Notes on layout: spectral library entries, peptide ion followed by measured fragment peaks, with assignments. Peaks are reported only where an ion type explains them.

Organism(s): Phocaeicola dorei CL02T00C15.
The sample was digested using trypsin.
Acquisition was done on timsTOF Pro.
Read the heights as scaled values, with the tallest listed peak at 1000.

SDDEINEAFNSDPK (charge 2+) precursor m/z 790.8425
244.169   271 "y2"
446.219   316 "y4"
447.136   1000 "b4"
532.226   264 "a5"
542.206   163 "b5-H2O"
560.220   619 "b5"
560.269   448 "y5"
656.252   177 "b6-H2O"
707.341   202 "y6"
778.368   610 "y7"
782.330   198 "p-NH3 2+"
782.833   245 "p-NH3 2+ isotope"
803.302   502 "b7"
857.306   172 "b8-NH3"
907.410   506 "y8"
1021.460   819 "y9"
Confidence: confident, 99%

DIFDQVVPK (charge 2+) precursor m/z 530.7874
201.122   125 "a2"
244.164   153 "y2"
343.235   117 "y3"
391.161   336 "int(FDQ)"
442.303   85 "y4"
490.233   390 "int(FDQV)"
570.360   177 "y5"
685.387   560 "y6"
718.341   178 "b6"
832.455   1000 "y7"
Confidence: confident, 99%